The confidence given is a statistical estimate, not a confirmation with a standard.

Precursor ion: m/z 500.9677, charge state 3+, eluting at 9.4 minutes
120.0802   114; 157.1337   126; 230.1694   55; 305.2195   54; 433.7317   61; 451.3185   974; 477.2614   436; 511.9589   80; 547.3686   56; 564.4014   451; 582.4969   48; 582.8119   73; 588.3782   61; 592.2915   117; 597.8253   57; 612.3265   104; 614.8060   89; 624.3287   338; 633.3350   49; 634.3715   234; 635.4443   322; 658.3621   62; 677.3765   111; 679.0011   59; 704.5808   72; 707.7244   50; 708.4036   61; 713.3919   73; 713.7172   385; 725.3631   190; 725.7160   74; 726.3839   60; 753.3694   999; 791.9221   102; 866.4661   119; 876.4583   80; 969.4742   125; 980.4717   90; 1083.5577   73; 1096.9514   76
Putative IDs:
1) [+304.2071]-GDFELALK[+304.2071]: confident, 99%
Mods: a TMTpro tag on the N-terminus and a TMTpro tag on K8; Elemental formula: C57[13C]14H115N11[15N]4O19; Monoisotopic mass: 1499.8845 Da; Explained intensity: 54%; Backbone bonds with an ion: 6 of 7; Protein's organism: Homo sapiens; Residues the ladder does not order: G1-D2
Annotation: 120.0802 is imm F | 451.3185 is y1 | 477.2614 is b2 | 564.4014 is y2 | 624.3287 is b3 | 635.4443 is y3 | 753.3694 is b4

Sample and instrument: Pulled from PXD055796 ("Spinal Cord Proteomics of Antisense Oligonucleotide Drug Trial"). Sample source (organism): Homo sapiens. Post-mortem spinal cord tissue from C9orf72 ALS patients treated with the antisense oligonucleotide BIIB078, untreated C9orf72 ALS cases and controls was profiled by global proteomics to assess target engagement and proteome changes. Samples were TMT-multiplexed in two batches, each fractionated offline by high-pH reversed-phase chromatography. Sample conditions: run type: fraction series; material: spinal cord tissue; extract: high-pH reversed-phase peptide fraction; fraction: 87. Protein cleavage by trypsin. Tandem mass spectra were obtained on Orbitrap Astral by means of HCD fragmentation.